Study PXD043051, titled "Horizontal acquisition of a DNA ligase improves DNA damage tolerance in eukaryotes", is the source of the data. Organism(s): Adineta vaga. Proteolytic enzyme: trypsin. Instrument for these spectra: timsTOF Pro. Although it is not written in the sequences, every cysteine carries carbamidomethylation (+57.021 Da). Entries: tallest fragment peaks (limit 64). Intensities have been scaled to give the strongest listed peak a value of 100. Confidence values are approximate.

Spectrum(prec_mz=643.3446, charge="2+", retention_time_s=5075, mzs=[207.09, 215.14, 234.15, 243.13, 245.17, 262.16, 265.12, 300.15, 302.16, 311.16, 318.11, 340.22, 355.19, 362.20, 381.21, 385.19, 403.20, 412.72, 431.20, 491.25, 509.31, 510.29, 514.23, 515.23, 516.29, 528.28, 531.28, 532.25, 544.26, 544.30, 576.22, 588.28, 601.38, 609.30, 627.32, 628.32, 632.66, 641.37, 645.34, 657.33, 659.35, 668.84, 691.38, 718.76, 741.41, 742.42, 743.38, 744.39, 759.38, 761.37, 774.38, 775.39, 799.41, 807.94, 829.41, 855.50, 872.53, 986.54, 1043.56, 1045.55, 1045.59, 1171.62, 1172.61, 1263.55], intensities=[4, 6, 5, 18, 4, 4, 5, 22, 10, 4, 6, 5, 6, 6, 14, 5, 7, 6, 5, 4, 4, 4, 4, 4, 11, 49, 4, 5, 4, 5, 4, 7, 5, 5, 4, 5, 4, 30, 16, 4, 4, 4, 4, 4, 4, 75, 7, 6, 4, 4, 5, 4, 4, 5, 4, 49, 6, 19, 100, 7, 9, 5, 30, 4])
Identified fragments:
381.21  y3
528.28  y4
641.37  y5
742.42  y6
855.50  y7
986.54  y8
1043.56  y9
1172.61  y10
243.13  b2
300.15  b3
431.20  b4
645.34  b6
627.32  b6-H2O
215.14  a2
403.20  a4
302.16  int. GMI
Likeliest peptide: LEGMITIFFSK
Confidence in the match: 99%
Other candidates: none in contention
Precursor error: -3.2 ppm; Explained intensity: 66%; Bond coverage: 8 of 10; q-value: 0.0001; Observed mass: 1284.675 Da; Stretches of unproven order: F9-K11